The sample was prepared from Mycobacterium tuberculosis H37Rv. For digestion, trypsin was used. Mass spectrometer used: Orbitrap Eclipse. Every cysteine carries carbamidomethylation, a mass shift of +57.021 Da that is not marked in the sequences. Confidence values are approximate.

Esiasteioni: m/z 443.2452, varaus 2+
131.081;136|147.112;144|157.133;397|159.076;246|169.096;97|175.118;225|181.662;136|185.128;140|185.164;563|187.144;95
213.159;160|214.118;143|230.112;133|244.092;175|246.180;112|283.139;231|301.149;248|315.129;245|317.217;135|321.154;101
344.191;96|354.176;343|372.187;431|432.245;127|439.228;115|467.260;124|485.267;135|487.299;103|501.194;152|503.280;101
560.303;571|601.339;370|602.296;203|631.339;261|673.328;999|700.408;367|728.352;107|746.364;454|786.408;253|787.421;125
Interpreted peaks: 175.118 (y1 +R), 439.228 (y3 +TY), 602.296 (y4 +Y), 673.328 (y5 +A), 786.408 (y6 +L), 213.159 (b2 +VL), 321.154 (y2-NH3), 185.164 (a2)
Ranking:
* VLAYTYR (almost certain, 99%)
PTMs: none | Molecular formula: C42H64N10O11 | Error: +0.3 ppm | Explained intensity: 28% | Bond coverage: 5 of 6 | Source protein: Uncharacterized protein Rv0048c (Rv0048c, P9WM87) | Residues the ladder does not order: T5-Y6
Looks chimeric with: SAAAALVDAGADAVK (3+), giving 147.112 (y1), 159.076 (b2), 230.112 (b3), 246.180 (y2), 301.149 (b4), 317.217 (y3), 372.187 (b5), 432.245 (y4), 485.267 (b6), 503.280 (y5), 560.303 (y6), 631.339 (y7), 746.364 (y8)